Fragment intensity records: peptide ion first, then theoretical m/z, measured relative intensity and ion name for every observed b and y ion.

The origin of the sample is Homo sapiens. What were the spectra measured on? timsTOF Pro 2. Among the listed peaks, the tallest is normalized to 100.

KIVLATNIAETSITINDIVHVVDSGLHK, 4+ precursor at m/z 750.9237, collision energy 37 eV
'427.279': 64.6 <b8++>; '454.339': 32.3 <b4+>; '496.270': 49.7 <y9++>; '525.376': 52.7 <b5+>; '527.319': 37.1 <b10++>;
'541.309': 54.5 <y5+>; '545.804': 57.5 <y10++>; '577.843': 53.9 <b11++>; '621.359': 47.3 <b12++>; '656.336': 36.5 <y6+>;
'716.881': 54.5 <y13++>; '740.466': 36.5 <b7+>; '755.405': 17.4 <y7+>; '773.423': 43.7 <y14++>; '823.947': 100.0 <y15++>;
'853.551': 31.1 <b8+>; '854.473': 15.0 <y8+>; '880.489': 40.1 <y16++>; '924.005': 34.7 <y17++>; '924.588': 54.5 <b9+>;
'974.529': 36.5 <y18++>; '991.532': 24.5 <y9+>; '1039.050': 56.3 <y19++>; '1053.630': 27.5 <b10+>; '1090.600': 19.2 <y10+>;
'1154.678': 32.3 <b11+>; '1241.710': 13.8 <b12+>; '1359.258': 5.4 <b26++>

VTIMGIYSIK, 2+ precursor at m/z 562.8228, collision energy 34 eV
'260.197': 39.4 <y2+>; '314.207': 37.2 <b3+>; '347.229': 58.1 <y3+>; '445.248': 17.3 <b4+>; '502.269': 34.7 <b5+>;
'510.292': 52.0 <y4+>; '615.353': 28.1 <b6+>; '623.376': 70.8 <y5+>; '680.398': 65.0 <y6+>; '778.417': 17.7 <b7+>;
'811.438': 53.4 <y7+>; '924.522': 100.0 <y8+>; '1025.570': 30.3 <y9+>

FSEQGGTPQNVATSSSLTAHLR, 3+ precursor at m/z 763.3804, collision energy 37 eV
'364.150': 100.0 <b3+>; '549.230': 44.9 <b5+>; '572.309': 80.5 <y11++>; '597.347': 39.0 <y5+>; '707.299': 98.3 <b7+>;
'791.421': 95.8 <y15++>; '797.463': 61.9 <y7+>; '870.455': 84.8 <y17++>; '884.495': 60.2 <y8+>; '898.966': 66.9 <y18++>;
'962.995': 44.9 <y19++>; '971.527': 52.5 <y9+>; '1027.517': 65.2 <y20++>; '1072.575': 45.8 <y10+>; '1143.612': 66.9 <y11+>;
'1145.522': 50.0 <b11+>

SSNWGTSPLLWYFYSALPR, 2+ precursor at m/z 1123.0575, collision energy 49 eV
'272.172': 54.2 <y2+>; '385.256': 61.9 <y3+>; '456.293': 58.1 <y4+>; '475.194': 72.3 <b4+>; '532.215': 46.5 <b5+>;
'543.325': 34.8 <y5+>; '633.263': 54.8 <b6+>; '706.388': 64.5 <y6+>; '720.295': 70.3 <b7+>; '817.348': 21.9 <b8+>;
'853.457': 73.5 <y7+>; '930.432': 93.6 <b9+>; '1016.520': 100.0 <y8+>; '1043.516': 38.7 <b10+>; '1202.599': 53.6 <y9+>;
'1229.595': 24.5 <b11+>; '1315.683': 40.6 <y10+>; '1525.820': 43.2 <y12+>; '1539.727': 32.9 <b13+>; '1612.852': 25.8 <y13+>

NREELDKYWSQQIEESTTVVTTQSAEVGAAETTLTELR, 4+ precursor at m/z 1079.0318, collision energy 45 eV
'288.203': 31.5 <y2+>; '400.194': 20.6 <b3+>; '417.240': 21.5 <y7++>; '417.246': 59.3 <y3+>; '481.761': 27.5 <y8++>;
'518.293': 17.5 <y4+>; '524.757': 21.5 <b8++>; '529.237': 15.5 <b4+>; '581.309': 41.3 <y11++>; '617.796': 34.1 <b9++>;
'630.843': 43.3 <y12++>; '631.377': 24.1 <y5+>; '642.321': 40.1 <b5+>; '661.312': 22.6 <b10++>; '695.365': 23.8 <y13++>;
'725.341': 15.5 <b11++>; '732.425': 53.0 <y6+>; '757.348': 19.2 <b6+>; '774.399': 19.2 <y15++>; '789.371': 18.1 <b12++>;
'833.473': 33.8 <y7+>; '845.913': 28.9 <b13++>; '885.442': 23.5 <b7+>; '888.952': 15.2 <y17++>; '910.434': 21.8 <b14++>;
'939.476': 15.5 <y18++>; '962.515': 100.0 <y8+>; '974.955': 24.6 <b15++>; '989.010': 22.9 <y19++>; '1018.471': 55.6 <b16++>;
'1033.552': 67.6 <y9+>; '1048.506': 8.6 <b8+>; '1068.995': 28.4 <b17++>; '1104.589': 48.4 <y10+>; '1119.519': 37.3 <b18++>;
'1161.611': 74.8 <y11+>; '1169.053': 16.6 <b19++>; '1218.588': 90.8 <b20++>; '1234.585': 14.3 <b9+>; '1260.679': 27.8 <y12+>;
'1269.111': 18.9 <b21++>; '1319.635': 12.6 <b22++>; '1321.617': 20.1 <b10+>; '1383.664': 45.8 <b23++>; '1389.722': 15.2 <y13+>;
'1427.181': 14.6 <b24++>; '1460.759': 14.3 <y14+>; '1462.699': 20.3 <b25++>; '1527.220': 11.7 <b26++>; '1547.791': 14.3 <y15+>;
'1576.755': 6.9 <b27++>; '1577.734': 26.9 <b12+>; '1605.265': 19.2 <b28++>; '1675.850': 2.6 <y16+>

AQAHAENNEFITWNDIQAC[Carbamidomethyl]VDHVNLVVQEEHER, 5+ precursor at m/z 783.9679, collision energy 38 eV
'221.114': 76.5 <y3++>; '408.199': 49.5 <b4+>; '418.686': 53.0 <b8++>; '441.220': 52.0 <y3+>; '463.720': 48.5 <y7++>;
'479.236': 41.0 <b5+>; '483.207': 100.0 <b9++>; '513.254': 46.5 <y8++>; '556.741': 36.0 <b10++>; '570.263': 37.0 <y4+>;
'608.279': 19.5 <b6+>; '613.283': 59.0 <b11++>; '626.818': 45.5 <y10++>; '663.807': 53.5 <b12++>; '699.306': 45.0 <y5+>;
'722.322': 31.5 <b7+>; '744.881': 36.5 <y12++>; '802.395': 38.0 <y13++>; '827.364': 44.0 <y6+>; '836.365': 70.0 <b8+>;
'851.929': 71.5 <y14++>; '926.433': 59.5 <y7+>; '931.944': 35.5 <y15++>; '965.407': 37.5 <b9+>; '967.463': 43.0 <y16++>;
'1025.501': 38.0 <y8+>; '1031.492': 68.0 <y17++>; '1088.034': 36.0 <y18++>; '1112.476': 63.0 <b10+>; '1138.585': 30.5 <y9+>;
'1145.548': 57.5 <y19++>; '1202.569': 45.5 <y20++>; '1225.560': 24.0 <b11+>; '1252.628': 16.5 <y10+>; '1295.609': 69.0 <y21++>

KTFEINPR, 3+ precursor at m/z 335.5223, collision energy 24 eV
'272.172': 100.0 <y2+>; '377.218': 51.7 <b3+>; '386.215': 54.9 <y3+>; '499.299': 49.2 <y4+>; '619.345': 56.5 <b5+>;
'628.341': 23.8 <y5+>

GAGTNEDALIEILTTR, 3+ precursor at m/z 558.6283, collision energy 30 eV
'287.135': 15.5 <b4+>; '377.214': 20.5 <y3+>; '423.258': 21.7 <y7++>; '490.298': 100.0 <y4+>; '530.221': 26.2 <b6+>;
'603.382': 28.6 <y5+>; '645.247': 18.6 <b7+>; '716.285': 38.8 <b8+>; '732.425': 39.5 <y6+>; '829.369': 27.9 <b9+>;
'845.509': 28.6 <y7+>; '942.453': 15.5 <b10+>; '958.593': 19.5 <y8+>; '1071.495': 15.7 <b11+>; '1144.657': 2.4 <y10+>

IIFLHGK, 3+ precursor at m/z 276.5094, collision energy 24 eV
'204.134': 80.3 <y2+>; '341.193': 74.6 <y3+>; '454.277': 54.1 <y4+>; '487.328': 7.4 <b4+>; '601.346': 100.0 <y5+>